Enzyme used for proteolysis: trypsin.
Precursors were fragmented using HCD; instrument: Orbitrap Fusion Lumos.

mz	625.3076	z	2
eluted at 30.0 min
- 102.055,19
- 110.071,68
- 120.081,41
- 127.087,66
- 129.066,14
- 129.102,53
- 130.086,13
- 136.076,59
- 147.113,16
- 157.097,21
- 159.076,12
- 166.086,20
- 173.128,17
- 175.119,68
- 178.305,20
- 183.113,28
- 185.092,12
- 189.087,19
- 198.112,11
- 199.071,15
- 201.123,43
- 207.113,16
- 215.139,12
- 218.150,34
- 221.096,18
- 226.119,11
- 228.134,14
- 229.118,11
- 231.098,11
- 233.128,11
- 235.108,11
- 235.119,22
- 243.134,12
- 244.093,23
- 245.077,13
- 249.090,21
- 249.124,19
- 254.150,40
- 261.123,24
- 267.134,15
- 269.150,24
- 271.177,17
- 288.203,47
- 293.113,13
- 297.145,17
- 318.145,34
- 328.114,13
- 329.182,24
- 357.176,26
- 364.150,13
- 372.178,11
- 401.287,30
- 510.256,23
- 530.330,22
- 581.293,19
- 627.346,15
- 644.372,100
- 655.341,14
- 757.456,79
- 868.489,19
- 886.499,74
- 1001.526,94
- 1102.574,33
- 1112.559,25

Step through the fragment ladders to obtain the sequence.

The 2+ precursor at m/z 625.3076 corresponds to a neutral mass of 1248.601 Da.

Reading from the C-terminal end, the y series starts at water plus a proton (19.018):
y1 175.119: +156.101 = R
y2 288.203: +113.084 = L/I
y3 401.287: +113.084 = L/I
y4 530.330: +129.043 = E
y5 644.372: +114.042 = N
y6 757.456: +113.084 = L/I
y7 886.499: +129.043 = E
y8 1001.526: +115.027 = D
y9 1102.574: +101.048 = T
Step from the final y ion to the whole peptide (MH+): 147.03 = M(+15.99)

The match is M[Oxidation]TDEINEIIR (calculated mass 1248.602 Da). Caveat: nothing in these steps tells L from I.

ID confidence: 0.99
Peaks accounted for:
| m/z | ion |
|---|---|
| 175.119 | y1 |
| 288.203 | y2 |
| 401.287 | y3 |
| 530.330 | y4 |
| 644.372 | y5 |
| 757.456 | y6 |
| 886.499 | y7 |
| 1001.526 | y8 |
| 1102.574 | y9 |
| 249.090 | b2 |
| 271.177 | y2-NH3 |
| 627.346 | y5-NH3 |
| 868.489 | y7-H2O |
| 185.092 | b2-CH4SO |
| 221.096 | a2 |
| 357.176 | int EIN |
| 102.055 | immonium E |